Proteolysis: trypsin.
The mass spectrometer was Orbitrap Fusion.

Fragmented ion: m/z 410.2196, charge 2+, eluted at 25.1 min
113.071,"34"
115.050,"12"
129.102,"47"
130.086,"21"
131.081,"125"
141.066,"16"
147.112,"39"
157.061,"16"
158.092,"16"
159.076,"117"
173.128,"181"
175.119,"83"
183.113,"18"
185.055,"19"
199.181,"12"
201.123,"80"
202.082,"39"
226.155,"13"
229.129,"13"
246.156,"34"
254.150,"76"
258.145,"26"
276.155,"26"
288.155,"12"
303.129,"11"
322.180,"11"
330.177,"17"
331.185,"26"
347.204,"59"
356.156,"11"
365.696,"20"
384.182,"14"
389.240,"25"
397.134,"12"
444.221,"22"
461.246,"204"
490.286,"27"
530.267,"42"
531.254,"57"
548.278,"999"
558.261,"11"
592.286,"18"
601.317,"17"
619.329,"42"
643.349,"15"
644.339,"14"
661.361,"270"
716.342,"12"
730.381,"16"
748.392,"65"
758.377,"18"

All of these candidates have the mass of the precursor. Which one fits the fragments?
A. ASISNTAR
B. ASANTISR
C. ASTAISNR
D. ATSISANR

A - ASISNTAR. b and y ions that find a matching peak: 9 for A, 5 for B, 5 for C and 2 for D.

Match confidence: 99%
Ions assigned: 175.119 [y1] | 246.156 [y2] | 347.204 [y3] | 461.246 [y4] | 548.278 [y5] | 661.361 [y6] | 331.185 [y6^2+] | 748.392 [y7] | 159.076 [b2] | 158.092 [y1-NH3] | 229.129 [y2-NH3] | 330.177 [y3-NH3] | 444.221 [y4-NH3] | 530.267 [y5-H2O] | 531.254 [y5-NH3] | 643.349 [y6-H2O] | 644.339 [y6-NH3] | 322.180 [y6-H2O^2+] | 730.381 [y7-H2O] | 365.696 [y7-H2O^2+] | 141.066 [b2-H2O] | 254.150 [b3-H2O] | 131.081 [a2] | 173.128 [int(SI-CO)] | 183.113 [int(SI-H2O)] | 201.123 [int(SI)] | 202.082 [int(SN)] | 288.155 [int(SIS)] | 303.129 [int(SNT)]